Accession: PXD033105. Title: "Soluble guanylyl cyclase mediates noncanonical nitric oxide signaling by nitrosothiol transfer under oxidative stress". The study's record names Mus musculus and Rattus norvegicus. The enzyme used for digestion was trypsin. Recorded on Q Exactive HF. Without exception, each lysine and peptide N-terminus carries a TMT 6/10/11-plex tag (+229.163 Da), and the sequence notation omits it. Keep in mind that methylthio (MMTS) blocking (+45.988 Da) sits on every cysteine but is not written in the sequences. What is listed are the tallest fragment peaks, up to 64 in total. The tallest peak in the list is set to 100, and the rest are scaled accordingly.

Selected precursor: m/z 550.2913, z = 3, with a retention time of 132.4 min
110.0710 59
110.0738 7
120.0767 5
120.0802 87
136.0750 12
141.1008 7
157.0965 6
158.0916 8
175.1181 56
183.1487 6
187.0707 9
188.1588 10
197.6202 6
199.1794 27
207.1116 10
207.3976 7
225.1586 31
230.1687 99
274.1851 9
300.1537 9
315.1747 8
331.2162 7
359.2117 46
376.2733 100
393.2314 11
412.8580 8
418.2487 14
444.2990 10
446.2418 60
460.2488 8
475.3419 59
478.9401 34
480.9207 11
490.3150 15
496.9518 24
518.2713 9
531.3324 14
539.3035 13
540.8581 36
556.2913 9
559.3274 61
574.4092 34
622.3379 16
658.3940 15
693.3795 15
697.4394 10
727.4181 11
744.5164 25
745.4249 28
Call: ESLVSFAM[Oxidation]QHVR [0.99]
Modified residues: oxidation on M8
Formula: C69[13C]4H118N19[15N]O21S
Theoretical neutral mass: 1647.8606 Da
Share of listed intensity explained: 53%
Backbone bonds with an ion: 8 of 11
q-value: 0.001
Taxon: Rattus norvegicus
Explained peaks: 110.0710 [immonium H], 120.0802 [immonium F], 158.0916 [y1-NH3+], 175.1181 [y1+], 230.1687 [tag ion], 274.1851 [y2+], 331.2162 [a1+], 359.2117 [b1+], 393.2314 [y3-H2O+], 418.2487 [a2+], 446.2418 [b2+], 531.3324 [a3+], 539.3035 [y4+], 559.3274 [b3+], 622.3379 [y5-CH4SO+], 658.3940 [b4+], 693.3795 [y6-CH4SO+], 727.4181 [b5-H2O+], 745.4249 [b5+]